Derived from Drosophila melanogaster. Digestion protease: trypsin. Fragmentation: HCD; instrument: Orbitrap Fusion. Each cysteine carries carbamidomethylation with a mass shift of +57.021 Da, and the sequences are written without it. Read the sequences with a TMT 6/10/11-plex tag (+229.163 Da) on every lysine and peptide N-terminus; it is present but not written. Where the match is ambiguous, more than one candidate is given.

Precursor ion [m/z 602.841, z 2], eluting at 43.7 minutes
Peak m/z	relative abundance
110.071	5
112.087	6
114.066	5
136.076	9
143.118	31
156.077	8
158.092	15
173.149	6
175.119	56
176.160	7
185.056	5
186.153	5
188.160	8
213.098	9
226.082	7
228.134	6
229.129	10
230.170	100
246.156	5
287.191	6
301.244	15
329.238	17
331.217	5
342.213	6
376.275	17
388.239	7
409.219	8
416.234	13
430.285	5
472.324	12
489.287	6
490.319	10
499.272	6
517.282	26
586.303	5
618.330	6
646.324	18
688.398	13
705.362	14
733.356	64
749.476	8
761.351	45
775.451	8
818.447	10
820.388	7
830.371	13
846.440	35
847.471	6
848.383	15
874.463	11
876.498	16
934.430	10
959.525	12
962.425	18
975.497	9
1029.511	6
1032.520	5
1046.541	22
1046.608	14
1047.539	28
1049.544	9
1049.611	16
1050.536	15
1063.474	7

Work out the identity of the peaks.
175.119: y1 +R
246.156: y2 +A
472.324: y4 +IL
688.398: y6 +SE
874.463: y8 +GE
331.217: b1 +T
388.239: b2 +G
517.282: b3 +E
733.356: b5 +SE
846.440: b6 +I
959.525: b7 +L
158.092: y1-NH3
229.129: y2-NH3
342.213: y3-NH3
499.272: b3-H2O
586.303: b4-H2O
489.287: a3
705.362: a5
818.447: a6
112.087: imm. R-NH3
230.170: tag ion

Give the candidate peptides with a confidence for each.
TGESEILAR (confident)